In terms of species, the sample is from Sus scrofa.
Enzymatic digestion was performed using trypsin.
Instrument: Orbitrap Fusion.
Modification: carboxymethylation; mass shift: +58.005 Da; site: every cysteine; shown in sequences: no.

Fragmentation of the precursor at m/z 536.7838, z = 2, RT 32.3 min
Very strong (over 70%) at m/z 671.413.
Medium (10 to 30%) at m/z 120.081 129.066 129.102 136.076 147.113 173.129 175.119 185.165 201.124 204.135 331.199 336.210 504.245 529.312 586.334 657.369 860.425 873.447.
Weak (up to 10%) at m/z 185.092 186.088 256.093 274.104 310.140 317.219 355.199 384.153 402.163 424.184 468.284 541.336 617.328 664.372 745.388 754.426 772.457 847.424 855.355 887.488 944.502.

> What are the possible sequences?
AGGN[Deamidated]TPSGLLGK
Confidence in the match: very high, 99%

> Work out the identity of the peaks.
ion	m/z
y1	147.113
y2	204.135
y3	317.219
y7	671.413
y7^2	336.210
y8	772.457
y9	887.488
y10	944.502
b2	129.066
b3	186.088
b5	402.163
y1-H2O	129.102
b5-H2O	384.153
int. PS	185.092
int. GN[Deamidated]T-H2O	256.093
int. GN[Deamidated]T	274.104
int. PSGL	355.199
int. PSGLL	468.284

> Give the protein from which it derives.
BPI fold-containing family A member 1 (BPIFA1, A0A8D1VXT7), residues 73 to 84.

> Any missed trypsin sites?
It has none.

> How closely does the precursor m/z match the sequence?
Expected m/z 536.7853; deviation -2.8 ppm.